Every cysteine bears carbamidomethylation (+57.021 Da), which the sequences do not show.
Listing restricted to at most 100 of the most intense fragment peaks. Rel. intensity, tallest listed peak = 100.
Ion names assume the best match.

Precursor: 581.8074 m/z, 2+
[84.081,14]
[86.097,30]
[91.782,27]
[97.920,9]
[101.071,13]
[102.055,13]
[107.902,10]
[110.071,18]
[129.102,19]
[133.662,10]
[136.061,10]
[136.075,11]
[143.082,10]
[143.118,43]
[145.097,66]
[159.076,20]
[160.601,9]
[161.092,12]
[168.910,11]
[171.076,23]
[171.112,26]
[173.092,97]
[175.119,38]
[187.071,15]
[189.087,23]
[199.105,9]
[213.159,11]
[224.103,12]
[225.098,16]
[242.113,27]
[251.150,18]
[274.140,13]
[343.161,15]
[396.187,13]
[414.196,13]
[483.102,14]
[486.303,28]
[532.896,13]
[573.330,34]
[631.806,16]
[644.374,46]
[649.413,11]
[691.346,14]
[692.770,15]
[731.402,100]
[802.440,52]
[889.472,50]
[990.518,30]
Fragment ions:
- y1, 175.119
- y4, 486.303
- y5, 573.330
- y6, 644.374
- y7, 731.402
- y8, 802.440
- y9, 889.472
- y10, 990.518
- b2, 173.092
- b3, 274.140
- b4-H2O, 343.161
- b5-H2O, 414.196
- a2, 145.097
- int SA, 159.076
- int TS-CO, 161.092
- int TS-H2O, 171.076
- int PT-CO, 171.112
- int TS, 189.087
- int PT, 199.105
- imm L/I, 86.097
Assignment: TATSASASPTLR (confidence 0.99)
Mods: none
Chemical formula: C47H83N15O19
Calculated mass: 1161.5990 Da
Precursor mass error: +1.1 ppm
Matched intensity: 63%
Backbone bonds with an ion: 8 of 11
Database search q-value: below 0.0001
Protein: Auxilin (Dnajc6, Q80TZ3)
Organism: Mus musculus
Residues the ladder does not order: T1-A2, P9-L11

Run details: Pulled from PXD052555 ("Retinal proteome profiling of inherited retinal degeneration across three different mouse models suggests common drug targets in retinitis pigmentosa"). The sample derives from Mus musculus. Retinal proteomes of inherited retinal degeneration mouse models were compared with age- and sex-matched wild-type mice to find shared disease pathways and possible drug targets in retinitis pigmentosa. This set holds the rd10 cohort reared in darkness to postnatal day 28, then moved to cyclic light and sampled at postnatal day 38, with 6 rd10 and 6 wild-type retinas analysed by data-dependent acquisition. Sample details: material: retina; genotype: wild type; health: healthy; time: postnatal day 38; setting: dark rearing to postnatal day 28, then cyclic light rearing for 9 days; sex: female. The sample was digested using trypsin. The instrument was Q Exactive, and the fragmentation method was HCD.